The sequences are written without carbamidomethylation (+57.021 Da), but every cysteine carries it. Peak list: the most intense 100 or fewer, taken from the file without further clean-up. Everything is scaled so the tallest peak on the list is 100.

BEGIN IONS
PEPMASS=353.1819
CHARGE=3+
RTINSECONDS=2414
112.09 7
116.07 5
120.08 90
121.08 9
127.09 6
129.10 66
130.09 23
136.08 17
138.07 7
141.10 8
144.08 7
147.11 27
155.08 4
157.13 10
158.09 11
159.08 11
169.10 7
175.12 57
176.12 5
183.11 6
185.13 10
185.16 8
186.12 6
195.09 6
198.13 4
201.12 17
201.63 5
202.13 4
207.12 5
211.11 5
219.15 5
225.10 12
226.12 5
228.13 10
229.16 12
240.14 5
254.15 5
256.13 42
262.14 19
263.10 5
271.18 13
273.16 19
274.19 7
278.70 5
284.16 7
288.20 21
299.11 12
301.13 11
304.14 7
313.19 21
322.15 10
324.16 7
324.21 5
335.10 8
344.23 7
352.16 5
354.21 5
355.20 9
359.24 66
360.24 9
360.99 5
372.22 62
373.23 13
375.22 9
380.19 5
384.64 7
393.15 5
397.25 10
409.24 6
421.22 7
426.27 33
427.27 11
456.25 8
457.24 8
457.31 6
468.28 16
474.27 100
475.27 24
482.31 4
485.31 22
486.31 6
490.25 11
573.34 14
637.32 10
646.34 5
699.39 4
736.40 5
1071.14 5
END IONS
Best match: PSHVFDLDK
Chance of being right: 0.95
Next best: none close
Error: -0.1 ppm; Cleavages seen: 6 of 8; Observed mass: 1056.524 Da; Order not shown by the fragments: P1-H3
Peak labels: imm(F) = 120.08, y1-H2O = 129.10, y1 = 147.11, y1-NH3 = 130.09, y2 = 262.14, y4 = 490.25, b3 = 322.15, y5 = 637.32, y3 = 375.22, imm(F) isotope = 121.08, b3-H2O = 304.14, b4 = 421.22, y6 = 736.40

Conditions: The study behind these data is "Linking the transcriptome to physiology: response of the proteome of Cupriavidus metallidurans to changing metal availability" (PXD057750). Organism(s): Cupriavidus metallidurans CH34. Experimental condition: medium: Tris-buffered mineral salt medium with sodium gluconate. Proteins were cut into peptides with trypsin. The mass spectrometer used was Orbitrap Exploris 480, with HCD as the fragmentation method.